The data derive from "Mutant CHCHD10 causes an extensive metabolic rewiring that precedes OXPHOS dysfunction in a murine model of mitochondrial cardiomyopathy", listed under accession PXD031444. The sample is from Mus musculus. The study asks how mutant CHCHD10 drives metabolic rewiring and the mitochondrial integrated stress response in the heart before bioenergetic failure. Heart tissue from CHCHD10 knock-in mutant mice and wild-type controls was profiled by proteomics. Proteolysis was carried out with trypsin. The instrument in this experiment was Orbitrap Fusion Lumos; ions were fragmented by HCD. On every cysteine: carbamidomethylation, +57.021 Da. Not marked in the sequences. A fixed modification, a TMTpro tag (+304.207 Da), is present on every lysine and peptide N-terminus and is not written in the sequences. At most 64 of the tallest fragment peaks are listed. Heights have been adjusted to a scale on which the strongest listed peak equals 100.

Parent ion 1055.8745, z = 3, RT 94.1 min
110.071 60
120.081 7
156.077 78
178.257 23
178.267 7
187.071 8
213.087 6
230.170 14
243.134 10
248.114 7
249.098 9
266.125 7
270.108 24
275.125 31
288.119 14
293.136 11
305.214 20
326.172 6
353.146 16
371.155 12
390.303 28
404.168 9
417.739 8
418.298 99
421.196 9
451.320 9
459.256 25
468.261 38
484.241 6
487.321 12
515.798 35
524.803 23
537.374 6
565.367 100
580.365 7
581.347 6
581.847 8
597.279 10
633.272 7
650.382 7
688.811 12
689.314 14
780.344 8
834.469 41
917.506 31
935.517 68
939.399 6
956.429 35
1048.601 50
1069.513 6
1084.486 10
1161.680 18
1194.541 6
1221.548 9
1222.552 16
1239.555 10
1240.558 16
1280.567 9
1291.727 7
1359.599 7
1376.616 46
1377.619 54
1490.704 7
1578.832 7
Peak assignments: {"y_1": 156.077, "y_2": 293.136, "y_3": 421.196, "y_5": 633.272, "y_6": 780.344, "y_11": 1376.616, "y_11²⁺": 688.811, "b_1": 418.298, "b_2": 565.367, "b_5": 834.469, "b_6": 935.517, "b_7": 1048.601, "b_8": 1161.680, "y_2-H2O": 275.125, "y_3-NH3": 404.168, "y_11-NH3": 1359.599, "b_6-H2O": 917.506, "a_1": 390.303, "a_2": 537.374, "int. GE": 187.071, "int. PD": 213.087, "int. LE": 243.134, "int. QH": 266.125, "int. PGD": 270.108, "int. ETG": 288.119, "int. PGDT": 371.155, "int. PGDTI": 484.241, "int. PPMRD": 597.279, "Imm-H": 110.071, "Imm-F": 120.081, "cleaved tag": 305.214, "y_11²⁺ iso1": 689.314, "y_11 iso1": 1377.619}
Call: IFPGDTILETGEVIPPMRDFPDQHH
Probability correct: 99%
Other possibilities: none
Mods: only the fixed ones | Calculated mass: 3164.5926 Da | Mass error: +2.9 ppm | Share of listed intensity explained: 69% | Bonds covered: 12 of 24 | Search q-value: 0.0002 | Species: Mus musculus | Order not fixed by the main ion series: P3-D5, E9-I14, P15-D19, P21-D22